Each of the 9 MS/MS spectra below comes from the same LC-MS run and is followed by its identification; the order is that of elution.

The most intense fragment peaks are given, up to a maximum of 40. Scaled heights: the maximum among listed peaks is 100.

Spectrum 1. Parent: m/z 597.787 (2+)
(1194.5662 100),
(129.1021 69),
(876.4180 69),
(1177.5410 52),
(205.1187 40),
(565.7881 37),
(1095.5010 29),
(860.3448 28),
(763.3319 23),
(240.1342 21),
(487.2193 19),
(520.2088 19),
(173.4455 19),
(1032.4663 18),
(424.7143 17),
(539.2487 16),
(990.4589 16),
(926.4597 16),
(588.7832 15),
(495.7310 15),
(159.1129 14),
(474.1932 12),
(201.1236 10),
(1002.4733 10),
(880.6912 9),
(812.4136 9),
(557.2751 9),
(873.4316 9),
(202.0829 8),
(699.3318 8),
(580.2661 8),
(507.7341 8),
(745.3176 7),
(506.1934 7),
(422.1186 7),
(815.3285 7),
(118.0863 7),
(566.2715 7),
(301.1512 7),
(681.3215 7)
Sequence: KEM(ox)DKDLNSV (confidence 99%)
Modified residues: oxidation on M3 | Protein match: Phosphofurin acidic cluster sorting protein 1 (PACS1, Q6VY07) | Residues whose order the peaks leave open: K1-D4, K5-D6
Peak labels:
m/z 118.0863: y1
m/z 205.1187: y2
m/z 240.1342: b2-H2O
m/z 301.1512: y3-H2O
m/z 487.2193: b8-NH3^2
m/z 495.7310: b8^2
m/z 506.1934: internal M(ox)DKD
m/z 520.2088: b4
m/z 539.2487: b9^2
m/z 565.7881: precursor-CH4SO^2
m/z 588.7832: precursor-H2O^2
m/z 699.3318: b6-CH4SO
m/z 745.3176: b6-H2O
m/z 763.3319: b6
m/z 812.4136: b7-CH4SO
m/z 873.4316: y8-CH4SO
m/z 876.4180: b7
m/z 926.4597: b8-CH4SO
m/z 990.4589: b8
m/z 1002.4733: y9-CH4SO
m/z 1194.5662: precursor

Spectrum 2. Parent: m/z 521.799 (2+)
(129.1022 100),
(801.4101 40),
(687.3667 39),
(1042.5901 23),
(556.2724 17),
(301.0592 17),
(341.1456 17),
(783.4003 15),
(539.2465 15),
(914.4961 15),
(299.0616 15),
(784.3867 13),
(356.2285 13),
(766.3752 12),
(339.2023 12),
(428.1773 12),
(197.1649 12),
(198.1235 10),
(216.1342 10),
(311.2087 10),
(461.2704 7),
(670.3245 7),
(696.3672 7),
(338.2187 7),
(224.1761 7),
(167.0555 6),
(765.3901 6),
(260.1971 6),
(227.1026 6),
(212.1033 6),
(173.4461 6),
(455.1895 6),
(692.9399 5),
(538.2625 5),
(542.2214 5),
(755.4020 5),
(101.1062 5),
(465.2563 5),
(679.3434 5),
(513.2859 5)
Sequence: KINPENSKL (confidence 99%)
Modified residues: none | Protein match: Nuclear migration protein nudC (NUDC, Q9Y266) | Residues whose order the peaks leave open: P4-E5, K8-L9
Peak labels:
m/z 101.1062: a1
m/z 198.1235: internal SK-H2O
m/z 212.1033: internal NP
m/z 216.1342: internal SK
m/z 224.1761: b2-H2O
m/z 227.1026: internal PE
m/z 260.1971: y2
m/z 338.2187: b3-H2O
m/z 339.2023: b3-NH3
m/z 341.1456: internal NPE
m/z 356.2285: b3
m/z 428.1773: internal PENS
m/z 455.1895: internal NPEN
m/z 461.2704: y4
m/z 513.2859: precursor-NH3^2
m/z 556.2724: internal PENSK
m/z 679.3434: b6-NH3
m/z 687.3667: y6
m/z 696.3672: b6
m/z 755.4020: a7
m/z 765.3901: b7-H2O
m/z 766.3752: b7-NH3
m/z 783.4003: b7
m/z 784.3867: y7-NH3
m/z 801.4101: y7
m/z 914.4961: y8
m/z 1042.5901: precursor

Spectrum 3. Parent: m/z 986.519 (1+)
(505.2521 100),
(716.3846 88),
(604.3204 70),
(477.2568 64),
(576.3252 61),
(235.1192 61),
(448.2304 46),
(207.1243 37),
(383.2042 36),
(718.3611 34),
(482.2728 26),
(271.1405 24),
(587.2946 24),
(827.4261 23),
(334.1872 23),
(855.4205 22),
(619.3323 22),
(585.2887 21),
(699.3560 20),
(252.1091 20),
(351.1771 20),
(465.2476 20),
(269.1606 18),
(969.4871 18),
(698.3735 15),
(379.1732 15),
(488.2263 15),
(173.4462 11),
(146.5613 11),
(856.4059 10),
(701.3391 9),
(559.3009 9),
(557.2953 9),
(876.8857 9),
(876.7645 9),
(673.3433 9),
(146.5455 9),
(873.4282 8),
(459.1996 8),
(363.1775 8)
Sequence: GVNPHVNHL (confidence 99%)
Modified residues: none | Protein match: Plastin-3 (PLS3, P13797) | Residues whose order the peaks leave open: G1-N3
Peak labels:
m/z 207.1243: internal PH-CO
m/z 235.1192: internal PH
m/z 252.1091: internal NH
m/z 269.1606: y2
m/z 271.1405: b3
m/z 334.1872: internal PHV
m/z 351.1771: internal HVN
m/z 383.2042: y3
m/z 448.2304: internal VNPH
m/z 465.2476: y4-NH3
m/z 477.2568: a5
m/z 482.2728: y4
m/z 488.2263: b5-NH3
m/z 505.2521: b5
m/z 576.3252: a6
m/z 585.2887: internal PHVNH
m/z 587.2946: b6-NH3
m/z 604.3204: b6
m/z 619.3323: y5
m/z 699.3560: y6-NH3
m/z 701.3391: b7-NH3
m/z 716.3846: y6
m/z 718.3611: b7
m/z 827.4261: a8
m/z 855.4205: b8
m/z 969.4871: precursor-NH3

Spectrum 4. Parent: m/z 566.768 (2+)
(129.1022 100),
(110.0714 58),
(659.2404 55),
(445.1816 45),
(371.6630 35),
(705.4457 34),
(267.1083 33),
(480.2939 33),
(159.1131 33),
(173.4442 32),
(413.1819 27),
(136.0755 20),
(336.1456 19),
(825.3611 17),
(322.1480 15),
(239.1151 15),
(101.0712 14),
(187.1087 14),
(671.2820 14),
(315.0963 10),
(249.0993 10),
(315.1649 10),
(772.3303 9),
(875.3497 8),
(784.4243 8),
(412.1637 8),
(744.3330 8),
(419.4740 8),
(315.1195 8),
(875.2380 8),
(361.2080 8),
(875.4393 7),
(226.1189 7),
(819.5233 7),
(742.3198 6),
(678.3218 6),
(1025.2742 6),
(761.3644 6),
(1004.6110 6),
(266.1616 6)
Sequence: HEYNDIKDV (confidence 90%)
Modified residues: none | Protein match: DNA repair protein SWI5 homolog (SWI5, Q1ZZU3) | Residues whose order the peaks leave open: H1-E2, Y3-D5, K7-V9
Peak labels:
m/z 110.0714: Imm-H
m/z 136.0755: Imm-Y
m/z 239.1151: a2
m/z 249.0993: b2-H2O
m/z 267.1083: b2
m/z 361.2080: y3
m/z 412.1637: b3-H2O
m/z 659.2404: b5
m/z 744.3330: a6
m/z 772.3303: b6

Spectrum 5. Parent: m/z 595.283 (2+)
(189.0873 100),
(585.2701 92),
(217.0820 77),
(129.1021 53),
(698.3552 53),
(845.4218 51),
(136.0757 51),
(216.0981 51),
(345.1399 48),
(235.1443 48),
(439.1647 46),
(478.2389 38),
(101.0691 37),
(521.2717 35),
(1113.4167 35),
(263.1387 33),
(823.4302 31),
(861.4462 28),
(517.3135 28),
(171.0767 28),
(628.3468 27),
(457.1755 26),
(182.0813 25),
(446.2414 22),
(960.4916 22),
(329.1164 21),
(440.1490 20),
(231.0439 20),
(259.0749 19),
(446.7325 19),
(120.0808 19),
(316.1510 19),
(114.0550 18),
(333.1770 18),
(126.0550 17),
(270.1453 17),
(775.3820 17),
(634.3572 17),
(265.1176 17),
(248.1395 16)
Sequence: SEQFLKQM(ox)Y (confidence 99%)
Modified residues: oxidation on M8 | Protein match: Intermembrane lipid transfer protein VPS13C (VPS13C, Q709C8) | Residues whose order the peaks leave open: S1-E2
Peak labels:
m/z 120.0808: Imm-F
m/z 136.0757: Imm-Y
m/z 182.0813: y1
m/z 189.0873: a2
m/z 217.0820: b2
m/z 265.1176: y2-CH4SO
m/z 329.1164: y2
m/z 345.1399: b3
m/z 439.1647: y3-H2O
m/z 440.1490: y3-NH3
m/z 457.1755: y3
m/z 517.3135: internal QFLK
m/z 521.2717: y4-CH4SO
m/z 585.2701: y4
m/z 634.3572: y5-CH4SO
m/z 698.3552: y5
m/z 845.4218: y6
m/z 861.4462: b7

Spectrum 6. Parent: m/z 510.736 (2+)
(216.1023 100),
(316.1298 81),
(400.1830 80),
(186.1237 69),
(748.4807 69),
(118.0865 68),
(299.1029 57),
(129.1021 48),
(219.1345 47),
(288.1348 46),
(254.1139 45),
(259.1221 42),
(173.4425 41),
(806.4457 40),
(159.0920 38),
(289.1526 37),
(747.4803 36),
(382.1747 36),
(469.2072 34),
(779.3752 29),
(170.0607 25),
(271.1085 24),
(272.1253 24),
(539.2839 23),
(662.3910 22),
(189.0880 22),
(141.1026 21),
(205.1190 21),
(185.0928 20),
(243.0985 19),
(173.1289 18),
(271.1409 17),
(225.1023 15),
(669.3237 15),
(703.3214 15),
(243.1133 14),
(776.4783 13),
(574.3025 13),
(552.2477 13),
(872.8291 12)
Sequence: WEPSSQSTV (confidence 90%)
Modified residues: none | Protein match: HLA class I histocompatibility antigen, B alpha chain (HLA-B, P01889) | Residues whose order the peaks leave open: W1-E2, P3-S7
Peak labels:
m/z 118.0865: y1
m/z 159.0920: Imm-W
m/z 219.1345: y2
m/z 288.1348: a2
m/z 316.1298: b2

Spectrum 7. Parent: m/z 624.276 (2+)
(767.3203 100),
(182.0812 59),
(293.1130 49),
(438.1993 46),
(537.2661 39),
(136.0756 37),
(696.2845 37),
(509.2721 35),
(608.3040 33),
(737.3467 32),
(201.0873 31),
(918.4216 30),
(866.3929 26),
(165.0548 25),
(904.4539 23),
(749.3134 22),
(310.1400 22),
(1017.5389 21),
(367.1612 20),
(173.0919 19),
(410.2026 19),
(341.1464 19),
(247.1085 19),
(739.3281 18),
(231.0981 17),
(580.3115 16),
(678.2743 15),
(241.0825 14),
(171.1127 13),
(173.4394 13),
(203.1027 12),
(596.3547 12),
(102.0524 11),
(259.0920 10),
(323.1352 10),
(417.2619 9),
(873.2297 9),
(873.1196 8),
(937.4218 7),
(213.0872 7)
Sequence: EEAPPDGAVAEY (confidence 99%)
Modified residues: none | Protein match: Spliceosome-associated protein CWC27 homolog (CWC27, Q6UX04) | Residues whose order the peaks leave open: P4-G7
Peak labels:
m/z 136.0756: Imm-Y
m/z 171.1127: internal AV
m/z 173.0919: internal EA-CO
m/z 182.0812: y1
m/z 201.0873: internal EA
m/z 213.0872: internal PD
m/z 231.0981: a2
m/z 241.0825: b2-H2O
m/z 259.0920: b2
m/z 293.1130: y2-H2O
m/z 310.1400: internal PPD
m/z 341.1464: internal PDGA
m/z 367.1612: internal PPDG
m/z 438.1993: internal PPDGA
m/z 537.2661: internal PPDGAV
m/z 678.2743: b7-H2O
m/z 696.2845: b7
m/z 739.3281: a8
m/z 749.3134: b8-H2O
m/z 767.3203: b8
m/z 866.3929: b9
m/z 918.4216: y9
m/z 937.4218: b10

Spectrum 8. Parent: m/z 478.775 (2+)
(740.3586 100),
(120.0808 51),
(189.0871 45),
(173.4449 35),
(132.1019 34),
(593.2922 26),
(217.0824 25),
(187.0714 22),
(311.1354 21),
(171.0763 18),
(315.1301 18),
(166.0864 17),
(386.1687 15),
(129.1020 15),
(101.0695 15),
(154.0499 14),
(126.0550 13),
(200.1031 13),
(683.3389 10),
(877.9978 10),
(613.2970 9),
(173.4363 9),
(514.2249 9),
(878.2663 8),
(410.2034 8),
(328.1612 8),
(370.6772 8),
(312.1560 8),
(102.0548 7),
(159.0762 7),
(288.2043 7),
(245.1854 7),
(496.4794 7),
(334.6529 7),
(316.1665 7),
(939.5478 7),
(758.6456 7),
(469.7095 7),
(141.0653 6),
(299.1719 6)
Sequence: GEQAQVVII (confidence 99%)
Modified residues: none | Protein match: Clathrin heavy chain 1 (CLTC, Q00610) | Residues whose order the peaks leave open: G1-E2
Peak labels:
m/z 101.0695: Imm-Q
m/z 102.0548: Imm-E
m/z 132.1019: y1
m/z 159.0762: a2
m/z 187.0714: b2
m/z 245.1854: y2
m/z 315.1301: b3
m/z 386.1687: b4
m/z 514.2249: b5
m/z 613.2970: b6

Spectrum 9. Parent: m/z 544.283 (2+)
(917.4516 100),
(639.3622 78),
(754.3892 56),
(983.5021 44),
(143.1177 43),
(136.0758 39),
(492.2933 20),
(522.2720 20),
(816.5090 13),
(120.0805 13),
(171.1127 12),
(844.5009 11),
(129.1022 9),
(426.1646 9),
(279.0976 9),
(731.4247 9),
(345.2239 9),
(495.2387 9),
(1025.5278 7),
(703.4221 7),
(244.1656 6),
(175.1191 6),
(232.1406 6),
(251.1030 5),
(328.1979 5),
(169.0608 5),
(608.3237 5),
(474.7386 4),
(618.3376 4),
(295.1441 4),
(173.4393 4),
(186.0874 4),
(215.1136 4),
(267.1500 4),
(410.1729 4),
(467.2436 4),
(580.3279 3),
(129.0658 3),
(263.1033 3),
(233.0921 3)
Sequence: AVYDFFIGR (confidence 99%)
Modified residues: none | Protein match: Delta(14)-sterol reductase LBR (LBR, Q14739) | Residues whose order the peaks leave open: A1-V2
Peak labels:
m/z 120.0805: Imm-F
m/z 136.0758: Imm-Y
m/z 143.1177: a2
m/z 171.1127: b2
m/z 175.1191: y1
m/z 215.1136: y2-NH3
m/z 232.1406: y2
m/z 251.1030: internal YD-CO
m/z 263.1033: internal DF
m/z 267.1500: internal FF-CO
m/z 279.0976: internal YD
m/z 295.1441: internal FF
m/z 328.1979: y3-NH3
m/z 345.2239: y3
m/z 410.1729: internal DFF
m/z 426.1646: internal YDF
m/z 492.2933: y4
m/z 639.3622: y5
m/z 754.3892: y6
m/z 917.4516: y7

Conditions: Species sampled: Homo sapiens. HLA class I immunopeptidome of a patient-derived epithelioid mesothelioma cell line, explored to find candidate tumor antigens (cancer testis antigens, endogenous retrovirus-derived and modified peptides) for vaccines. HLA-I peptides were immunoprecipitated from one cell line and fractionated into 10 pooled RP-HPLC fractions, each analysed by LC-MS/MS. No protease step here; the peptides were measured undigested. MS/MS acquired on Orbitrap Fusion.